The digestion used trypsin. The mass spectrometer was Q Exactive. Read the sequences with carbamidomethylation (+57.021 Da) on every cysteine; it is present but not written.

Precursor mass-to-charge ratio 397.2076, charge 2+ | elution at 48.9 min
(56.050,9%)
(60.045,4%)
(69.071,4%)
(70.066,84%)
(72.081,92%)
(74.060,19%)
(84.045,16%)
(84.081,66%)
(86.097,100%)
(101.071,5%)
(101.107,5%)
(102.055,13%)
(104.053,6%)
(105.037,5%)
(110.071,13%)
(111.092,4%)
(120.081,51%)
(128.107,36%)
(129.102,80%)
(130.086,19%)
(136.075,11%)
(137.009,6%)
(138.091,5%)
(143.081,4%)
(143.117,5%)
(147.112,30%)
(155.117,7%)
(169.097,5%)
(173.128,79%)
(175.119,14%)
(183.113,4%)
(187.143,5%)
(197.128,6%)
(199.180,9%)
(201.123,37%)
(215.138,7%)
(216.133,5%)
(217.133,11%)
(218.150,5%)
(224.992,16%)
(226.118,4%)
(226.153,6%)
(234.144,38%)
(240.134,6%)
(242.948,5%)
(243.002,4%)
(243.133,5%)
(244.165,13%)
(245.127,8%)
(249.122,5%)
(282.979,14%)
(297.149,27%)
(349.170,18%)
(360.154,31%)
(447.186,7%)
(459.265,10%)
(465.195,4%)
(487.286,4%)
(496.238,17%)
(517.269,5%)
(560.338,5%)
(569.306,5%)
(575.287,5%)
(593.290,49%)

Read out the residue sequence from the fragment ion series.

A precursor at m/z 397.2076 with charge 2+ means a neutral mass of 792.401 Da.

y fragments, read from the C-terminus, starting with one water and one proton (19.018):
y1 147.112: +128.094 = K
y2 234.144: +87.032 = S
y3 349.170: +115.026 = D
y4 496.238: +147.068 = F
y5 593.290: +97.052 = P
Beyond the last y ion, up to the whole peptide (MH+): 200.12 = maybe L/I + S, or T + V; order not shown

Partial sequence: <200.12>PFDSK.

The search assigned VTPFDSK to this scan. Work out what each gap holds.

VT weighs 200.116, for the gap of 200.12.
Calculated mass 792.402 Da; observed 792.401 Da.

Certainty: 0.95
Annotated peaks:
60.05,S immonium
70.07,P immonium
72.08,V immonium
74.06,T immonium
84.08,K-NH3 immonium
101.11,K immonium
120.08,F immonium
129.10,y1-H2O+
130.09,y1-NH3+
147.11,y1+
173.13,a2+
183.11,b2-H2O+
201.12,b2+
216.13,y2-H2O+
217.13,PF-CO internal
234.14,y2+
245.13,PF internal
297.15,y5++
349.17,y3+
360.15,PFD internal
447.19,PFDS internal
496.24,y4+
593.29,y5+